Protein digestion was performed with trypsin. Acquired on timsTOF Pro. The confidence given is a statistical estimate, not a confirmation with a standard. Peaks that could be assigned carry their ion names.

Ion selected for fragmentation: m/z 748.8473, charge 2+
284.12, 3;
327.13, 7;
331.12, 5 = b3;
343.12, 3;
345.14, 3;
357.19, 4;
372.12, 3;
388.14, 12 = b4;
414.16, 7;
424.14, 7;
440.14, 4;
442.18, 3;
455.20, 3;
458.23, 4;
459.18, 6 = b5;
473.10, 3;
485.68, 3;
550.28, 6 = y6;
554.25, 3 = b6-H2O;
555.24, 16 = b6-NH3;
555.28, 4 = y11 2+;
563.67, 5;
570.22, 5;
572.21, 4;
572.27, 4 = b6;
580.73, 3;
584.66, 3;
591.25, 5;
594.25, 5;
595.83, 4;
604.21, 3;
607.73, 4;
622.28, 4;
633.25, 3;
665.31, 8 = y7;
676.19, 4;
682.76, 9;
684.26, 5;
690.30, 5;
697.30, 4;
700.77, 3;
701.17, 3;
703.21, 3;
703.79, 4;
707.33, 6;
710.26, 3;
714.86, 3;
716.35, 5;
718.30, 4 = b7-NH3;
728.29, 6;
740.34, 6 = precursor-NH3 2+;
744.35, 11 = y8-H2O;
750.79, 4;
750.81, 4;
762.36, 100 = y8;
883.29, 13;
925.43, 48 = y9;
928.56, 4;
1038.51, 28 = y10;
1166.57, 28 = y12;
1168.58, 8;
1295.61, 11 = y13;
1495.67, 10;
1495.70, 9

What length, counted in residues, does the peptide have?
Number of residues: 15.

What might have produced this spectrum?
NSEGALYPDGTTGSK
Estimated probability: 99%